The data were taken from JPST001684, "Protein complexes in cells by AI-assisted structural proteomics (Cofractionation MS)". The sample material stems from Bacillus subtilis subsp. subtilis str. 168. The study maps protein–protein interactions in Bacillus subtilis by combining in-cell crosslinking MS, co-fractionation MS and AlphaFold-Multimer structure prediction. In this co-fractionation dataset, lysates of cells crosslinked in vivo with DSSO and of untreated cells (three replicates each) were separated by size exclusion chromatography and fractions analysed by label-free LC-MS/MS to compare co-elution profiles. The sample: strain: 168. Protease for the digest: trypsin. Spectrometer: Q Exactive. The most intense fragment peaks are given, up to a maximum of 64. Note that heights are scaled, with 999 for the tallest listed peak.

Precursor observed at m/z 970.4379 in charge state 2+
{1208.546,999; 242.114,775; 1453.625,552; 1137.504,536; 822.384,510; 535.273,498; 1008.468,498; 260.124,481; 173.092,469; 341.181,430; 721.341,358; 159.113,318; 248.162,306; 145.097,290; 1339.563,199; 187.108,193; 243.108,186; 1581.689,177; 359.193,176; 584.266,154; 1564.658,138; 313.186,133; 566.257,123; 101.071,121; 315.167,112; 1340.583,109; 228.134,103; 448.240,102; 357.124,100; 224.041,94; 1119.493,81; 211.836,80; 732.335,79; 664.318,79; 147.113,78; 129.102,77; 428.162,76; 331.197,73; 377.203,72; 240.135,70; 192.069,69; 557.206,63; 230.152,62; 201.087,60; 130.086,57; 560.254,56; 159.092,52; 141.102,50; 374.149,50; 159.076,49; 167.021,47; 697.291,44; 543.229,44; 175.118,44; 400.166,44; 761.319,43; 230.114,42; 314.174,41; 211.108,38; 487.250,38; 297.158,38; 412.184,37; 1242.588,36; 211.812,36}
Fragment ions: y1 +K 147.11, y2 +T 248.16, y3 +E 377.20, y4 +A 448.24, y5 +S 535.27, y6 +E 664.32, y7 +G 721.34, y8 +T 822.38, y9 +W 1008.47, y10 +E 1137.50, y11 +A 1208.55, y13 +NM 1453.63, y14 +Q 1581.69, b2 +TA 173.09, b3 +S 260.12, b4 +V 359.19, b5 +Q 487.25, b7 +NM 732.34, y1-H2O 129.10, y1-NH3 130.09, y2-H2O 230.15, y10-H2O 1119.49, y10-H2O^2+ 560.25, y14-NH3 1564.66, b3-H2O 242.11, b4-H2O 341.18, b6-NH3 584.27, a2 145.10, a4 331.20, internal-AS 159.08, internal-SV-CO 159.11, internal-SV 187.11, internal-AE 201.09, internal-VQ 228.13, internal-QN 243.11, internal-SVQ-H2O 297.16, internal-SVQ 315.17, internal-QNM 374.15, Imm-Q 101.07, Imm-W 159.09
Best match: TASVQNMAEWTGESAETK (confidence 99%)
Share of listed intensity explained: 85%; Neutral mass: 1938.861 Da; Stretches of unproven order: T1-A2, N6-M7